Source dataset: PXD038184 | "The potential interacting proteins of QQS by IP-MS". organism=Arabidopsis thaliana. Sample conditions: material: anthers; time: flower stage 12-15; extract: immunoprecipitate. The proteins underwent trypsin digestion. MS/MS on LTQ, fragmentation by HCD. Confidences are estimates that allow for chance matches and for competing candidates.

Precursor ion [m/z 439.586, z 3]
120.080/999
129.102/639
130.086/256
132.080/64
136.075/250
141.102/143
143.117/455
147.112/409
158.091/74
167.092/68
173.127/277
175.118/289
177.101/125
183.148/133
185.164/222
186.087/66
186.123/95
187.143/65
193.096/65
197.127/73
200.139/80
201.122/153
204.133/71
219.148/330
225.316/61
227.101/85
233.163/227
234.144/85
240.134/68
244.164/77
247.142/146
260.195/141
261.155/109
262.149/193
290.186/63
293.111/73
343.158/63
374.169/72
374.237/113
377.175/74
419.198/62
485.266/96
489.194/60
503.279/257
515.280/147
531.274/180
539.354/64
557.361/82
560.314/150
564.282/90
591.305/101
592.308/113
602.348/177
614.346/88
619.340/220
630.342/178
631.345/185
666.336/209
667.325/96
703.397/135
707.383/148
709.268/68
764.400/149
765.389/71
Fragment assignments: 147.112: y1 | 260.195: y2 | 374.237: y3 | 503.279: y4 | 602.348: y5 | 703.397: y6 | 186.123: b1 | 515.280: b4 | 614.346: b5 | 129.102: y1-H2O | 130.086: y1-NH3 | 485.266: y4-H2O | 141.102: b2-H2O²⁺ | 343.158: internal VEN
Sequences that fit:
1) (cam)-KLSEVTVENLK (70%)
2) KLSE(cam)VTVENLK (15%)
Observed mass: 1315.736 Da